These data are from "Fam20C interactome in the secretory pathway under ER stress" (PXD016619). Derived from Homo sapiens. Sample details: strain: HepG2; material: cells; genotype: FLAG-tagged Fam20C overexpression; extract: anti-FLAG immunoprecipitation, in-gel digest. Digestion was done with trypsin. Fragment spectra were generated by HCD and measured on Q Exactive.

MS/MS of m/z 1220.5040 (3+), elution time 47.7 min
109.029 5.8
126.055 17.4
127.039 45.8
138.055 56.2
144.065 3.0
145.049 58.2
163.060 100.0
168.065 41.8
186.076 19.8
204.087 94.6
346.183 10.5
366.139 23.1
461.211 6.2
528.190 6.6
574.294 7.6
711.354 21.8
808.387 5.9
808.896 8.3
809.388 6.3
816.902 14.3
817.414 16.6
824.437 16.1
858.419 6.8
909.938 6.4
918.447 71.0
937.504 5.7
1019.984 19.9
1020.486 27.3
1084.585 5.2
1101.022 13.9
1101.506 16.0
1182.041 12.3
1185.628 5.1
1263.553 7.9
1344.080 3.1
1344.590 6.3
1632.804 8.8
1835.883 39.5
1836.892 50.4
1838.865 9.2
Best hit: FGN[+2026.6870]ETFIIHLDNGR
Confidence: 0.90
Next best: -
Modifications: an N-glycan of composition HexNAc2Hex10 on N3; Theoretical neutral mass: 3658.4926 Da; Mass error: -0.7 ppm; Cleavages seen: 7 of 13; Protein match: Extracellular serine/threonine protein kinase FAM20C (FAM20C, Q8IXL6); Protein positions: 468-481; Protein's organism: Homo sapiens; Neutral mass: 3658.490 Da; Residues the ladder does not order: F1-E4, F6-I7, N12-R14
Annotated peaks: 346.183 (y3), 461.211 (y4), 574.294 (y5), 711.354 (y6), 824.437 (y7), 1084.585 (y9), 1185.628 (y10), 809.388 (b7), 138.055 (HexNAc fragment), 144.065 (HexNAc fragment), 168.065 (HexNAc-2H2O), 186.076 (HexNAc-H2O), 204.087 (HexNAc), 366.139 (HexHexNAc), 528.190 (Hex2HexNAc), 816.902 (Y0^2), 918.447 (Y1^2), 1019.984 (Y2^2), 1101.022 (Y3^2), 1182.041 (Y4^2), 1632.804 (Y0), 1835.883 (Y1), 1020.486 (Y2^2 M+1), 1836.892 (Y1 M+1)